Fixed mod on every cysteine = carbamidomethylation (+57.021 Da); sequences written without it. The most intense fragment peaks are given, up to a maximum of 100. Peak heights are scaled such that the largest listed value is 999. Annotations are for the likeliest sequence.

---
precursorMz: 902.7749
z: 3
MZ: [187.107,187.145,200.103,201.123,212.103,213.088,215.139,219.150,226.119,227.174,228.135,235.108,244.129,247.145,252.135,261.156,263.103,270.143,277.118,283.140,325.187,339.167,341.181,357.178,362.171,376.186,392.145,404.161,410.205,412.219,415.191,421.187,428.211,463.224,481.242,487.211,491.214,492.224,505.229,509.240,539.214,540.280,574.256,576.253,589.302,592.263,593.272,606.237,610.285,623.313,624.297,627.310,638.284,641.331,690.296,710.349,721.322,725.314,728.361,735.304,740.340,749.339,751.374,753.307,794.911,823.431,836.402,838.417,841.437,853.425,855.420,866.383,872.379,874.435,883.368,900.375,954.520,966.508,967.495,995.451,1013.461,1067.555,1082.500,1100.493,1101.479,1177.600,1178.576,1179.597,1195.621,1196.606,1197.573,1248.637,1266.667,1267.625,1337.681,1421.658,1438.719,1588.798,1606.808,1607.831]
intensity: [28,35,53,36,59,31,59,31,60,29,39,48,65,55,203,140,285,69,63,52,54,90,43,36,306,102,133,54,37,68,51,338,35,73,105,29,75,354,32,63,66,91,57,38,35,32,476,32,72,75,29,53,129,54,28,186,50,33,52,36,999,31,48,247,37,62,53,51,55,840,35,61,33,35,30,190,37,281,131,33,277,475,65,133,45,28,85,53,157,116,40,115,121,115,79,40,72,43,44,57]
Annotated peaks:
- int TL-CO, 187.15
- int AQ, 200.10
- int IS, 201.12
- int TL, 215.14
- int VF-CO, 219.15
- int LL, 227.17
- a2, 235.11
- y2-NH3, 244.13
- int VF, 247.15
- int PAT-H2O, 252.14
- y2, 261.16
- b2, 263.10
- int PAT, 270.14
- int FE, 277.12
- int PATA, 341.18
- int SPAT, 357.18
- b3, 362.17
- int VFE, 376.19
- int FED, 392.15
- y3-NH3, 404.16
- int PATAA, 412.22
- y3, 421.19
- a4, 481.24
- int DVFE, 491.21
- y4, 492.22
- int EDFI, 505.23
- b4, 509.24
- int FEDF, 539.21
- int PATAAQ, 540.28
- y10-H2O(2+), 589.30
- y5, 593.27
- a5, 610.29
- b5, 638.28
- a6, 725.31
- b6-H2O, 735.30
- y6, 740.34
- b6, 753.31
- y15-H2O(2+), 794.91
- y7-NH3, 836.40
- y7, 853.43
- a7, 872.38
- b7, 900.38
- y8, 966.51
- b8-H2O, 995.45
- b8, 1013.46
- y9, 1067.56
- b9, 1100.49
- y10-H2O, 1177.60
- y10, 1195.62
- y11-H2O, 1248.64
- y12, 1337.68
Candidate: FDVFEDFISPATAAQTLLFTACNK (99%)
Mods: only the fixed ones; Monoisotopic mass: 2705.3047 Da; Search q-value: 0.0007; Protein: Importin-7 (ipo7, Q6NYN3); Position in protein: 380-403; Taxon: Danio rerio; Observed mass: 2705.303 Da

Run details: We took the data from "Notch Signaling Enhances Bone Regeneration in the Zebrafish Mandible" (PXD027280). This sample is of Danio rerio origin. Protease for the digest: trypsin. Data were collected on Q Exactive HF. These are deconvoluted peaks, so an ion of higher charge, the precursor included, can appear at its 1+ m/z.